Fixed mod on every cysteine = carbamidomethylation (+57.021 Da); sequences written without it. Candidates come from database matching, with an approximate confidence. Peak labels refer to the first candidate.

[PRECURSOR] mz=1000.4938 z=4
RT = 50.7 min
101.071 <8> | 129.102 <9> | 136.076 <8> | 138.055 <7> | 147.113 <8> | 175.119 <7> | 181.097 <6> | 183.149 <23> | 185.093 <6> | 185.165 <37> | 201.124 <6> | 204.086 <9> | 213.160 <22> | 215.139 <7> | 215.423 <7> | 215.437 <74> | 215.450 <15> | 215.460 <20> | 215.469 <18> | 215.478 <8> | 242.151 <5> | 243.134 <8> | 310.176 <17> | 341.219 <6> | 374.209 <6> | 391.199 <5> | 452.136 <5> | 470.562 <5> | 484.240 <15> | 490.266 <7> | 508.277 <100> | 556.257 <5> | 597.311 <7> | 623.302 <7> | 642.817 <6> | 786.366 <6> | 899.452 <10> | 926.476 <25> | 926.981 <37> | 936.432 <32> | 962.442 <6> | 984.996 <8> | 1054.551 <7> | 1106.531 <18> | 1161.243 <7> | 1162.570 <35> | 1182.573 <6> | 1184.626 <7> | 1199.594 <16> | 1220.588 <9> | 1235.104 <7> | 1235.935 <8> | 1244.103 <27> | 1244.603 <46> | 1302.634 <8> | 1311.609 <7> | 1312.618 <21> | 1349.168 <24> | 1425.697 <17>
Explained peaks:
mz,ion
101.071,imm. Q
129.102,y1-H2O
136.076,imm. Y
147.113,y1
185.165,a2
213.160,b2
215.139,int(LE-CO)
242.151,int(LQ)
243.134,int(LE)
310.176,y2
341.219,b3
374.209,int(PLY)
490.266,y4-H2O
508.277,y4
623.302,y5
642.817,b12-H2O^2
786.366,y6
899.452,y7
926.476,y15^2
926.981,y15^2 isotope
1054.551,b10
1162.570,y19^2
1235.104,y20-H2O^2
1244.103,y20^2
1244.603,y20^2 isotope
1302.634,b12
1349.168,y22^2
Candidate sequences:
1. VLQNGGDKLETM[Oxidation]PLYLEDDIRPDIKDDIYDPTYK, 90%
Molecular formula: C177H276N42O61S
Monoisotopic mass: 3997.9507 Da
Mass error: -1.1 ppm
Explained intensity: 54%
Cleavages seen: 13 of 33
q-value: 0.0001
Protein: Stearoyl-CoA desaturase (SCD, O00767)
Position in protein: 27-60
Precursor neutral mass: 3997.946 Da
Order not fixed by the main ion series: V1-L2, N4-E10, T11-M12, P13-L14, L16-D19, I20-D27, P31-T32

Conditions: Experimental condition: material: SDS-PAGE gel band of immunoprecipitate; treatment: immunoprecipitation with monoclonal antibody; extract: antibody pull-down, in-gel digest. enzyme=trypsin. Note that fragmentation was by HCD.